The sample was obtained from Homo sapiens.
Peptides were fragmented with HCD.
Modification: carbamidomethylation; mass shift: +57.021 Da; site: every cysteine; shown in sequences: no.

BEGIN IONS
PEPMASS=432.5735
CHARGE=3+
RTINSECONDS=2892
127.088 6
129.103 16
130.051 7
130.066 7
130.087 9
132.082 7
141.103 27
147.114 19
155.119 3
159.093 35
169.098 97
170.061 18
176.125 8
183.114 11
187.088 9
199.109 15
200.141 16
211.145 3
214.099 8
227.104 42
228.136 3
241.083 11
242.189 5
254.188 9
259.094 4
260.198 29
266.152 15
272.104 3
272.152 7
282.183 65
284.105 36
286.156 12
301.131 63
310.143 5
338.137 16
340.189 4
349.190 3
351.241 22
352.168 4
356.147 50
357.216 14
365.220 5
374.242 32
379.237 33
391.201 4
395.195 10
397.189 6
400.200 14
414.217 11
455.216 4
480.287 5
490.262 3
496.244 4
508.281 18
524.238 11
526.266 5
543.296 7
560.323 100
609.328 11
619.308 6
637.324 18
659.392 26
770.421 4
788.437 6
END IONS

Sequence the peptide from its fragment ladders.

The precursor is at m/z 432.5735, its charge is 3+, and its neutral mass is 1294.699 Da.

Starting from water plus a proton (19.018), the y series reads from the C-terminus:
y1 147.114: +128.096 = K
y2 260.198: +113.084 = L/I
y3 374.242: +114.044 = N
y4 560.323: +186.081 = W
y5 659.392: +99.069 = V
y6 788.437: +129.045 = E
From the final y ion to the whole peptide (MH+): 507.27 = a gap that this step does not resolve

Reading from the N-terminal end, the b series starts at a proton (1.007):
b2 169.098: +168.091 = tentatively A + P, order unknown
b3 282.183: +113.085 = L/I
b4 379.237: +97.054 = P
b5 508.281: +129.044 = E
b6 637.324: +129.043 = E

From these steps alone: <168.091>LPEEVWNLK. Each L may be isoleucine.

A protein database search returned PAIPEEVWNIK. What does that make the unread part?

The gap of 168.091 is PA, calculated 168.090.
The peptide's calculated mass is 1294.692 Da.

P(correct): 99%
Fragment annotation: {"560.323": "y4", "169.098": "b2", "282.183": "b3", "301.131": "internal-WN", "356.147": "internal-PEE", "227.104": "internal-PE", "159.093": "imm W", "379.237": "b4", "374.242": "y3", "260.198": "y2", "141.103": "a2", "659.392": "y5", "351.241": "a4", "147.114": "y1", "508.281": "b5", "637.324": "b6", "129.103": "y1-H2O", "338.137": "internal-PEE-H2O", "200.141": "internal-NI-CO", "199.109": "internal-PE-CO", "400.200": "internal-VWN", "357.216": "y3-NH3", "286.156": "internal-VW", "414.217": "internal-WNI", "241.083": "internal-EE-H2O", "609.328": "a6", "130.087": "y1-NH3", "254.188": "a3", "543.296": "y4-NH3", "272.152": "y4-NH3++", "788.437": "y6", "619.308": "b6-H2O", "242.189": "y2-H2O", "480.287": "a5", "340.189": "internal-IPE", "259.094": "internal-EE", "455.216": "internal-PEEV", "770.421": "y6-H2O", "228.136": "internal-NI", "211.145": "internal-IP"}